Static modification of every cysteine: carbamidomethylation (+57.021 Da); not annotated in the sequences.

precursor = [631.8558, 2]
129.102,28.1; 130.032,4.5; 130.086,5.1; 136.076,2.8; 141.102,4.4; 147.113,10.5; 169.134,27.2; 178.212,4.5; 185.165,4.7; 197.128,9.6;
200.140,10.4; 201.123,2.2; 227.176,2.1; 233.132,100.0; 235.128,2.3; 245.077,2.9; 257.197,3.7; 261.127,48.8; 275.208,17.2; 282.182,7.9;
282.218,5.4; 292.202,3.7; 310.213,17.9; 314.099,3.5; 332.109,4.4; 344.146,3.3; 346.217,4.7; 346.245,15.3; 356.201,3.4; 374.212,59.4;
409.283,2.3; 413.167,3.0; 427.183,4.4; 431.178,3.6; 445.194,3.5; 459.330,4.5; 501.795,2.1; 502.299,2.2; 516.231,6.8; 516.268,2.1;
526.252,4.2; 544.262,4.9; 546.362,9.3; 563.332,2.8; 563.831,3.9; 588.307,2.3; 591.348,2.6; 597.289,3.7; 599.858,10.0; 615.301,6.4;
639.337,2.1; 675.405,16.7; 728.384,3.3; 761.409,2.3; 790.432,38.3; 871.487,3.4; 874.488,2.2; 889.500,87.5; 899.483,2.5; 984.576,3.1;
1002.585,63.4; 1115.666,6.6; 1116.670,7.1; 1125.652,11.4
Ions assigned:
mz,ion
147.11,y1 +K
275.21,y2 +K
346.25,y3 +A
459.33,y4 +L
546.36,y5 +S
675.41,y6 +E
790.43,y7 +D
889.50,y8 +V
1002.59,y9 +I
501.80,y9++
1115.67,y10 +L
261.13,b2 +M(ox)L
374.21,b3 +I
588.31,b5 +VD
129.10,y1-H2O
130.09,y1-NH3
257.20,y2-H2O
871.49,y8-H2O
984.58,y9-H2O
197.13,b2-CH4SO
310.21,b3-CH4SO
356.20,b3-H2O
409.28,b4-CH4SO
233.13,a2
346.22,a3
599.86,parent-CH4SO++
200.14,int. AK
201.12,int. SL
227.18,int. LI
245.08,int. DE
314.10,int. DES-H2O
332.11,int. DES
344.15,int. VDE
431.18,int. VDES
445.19,int. DESL
502.30,y9++ isotope
1116.67,y10 isotope
ID: M(ox)LIVDESLAKK (99%)
PTMs: oxidation on M1
Chemical formula: C55H99N13O18S
Theoretical neutral mass: 1261.6952 Da
Mass error: +1.5 ppm
Matched intensity: 82%
Bond coverage: 10 of 10
Observed mass: 1261.697 Da

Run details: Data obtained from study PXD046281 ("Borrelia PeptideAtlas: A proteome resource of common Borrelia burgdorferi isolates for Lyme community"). Sample source (organism): Borreliella burgdorferi. Sample details: run type: fraction series; strain: B31-5A4; extract: total proteome, high pH reversed-phase fractionation; fraction: fraction 13.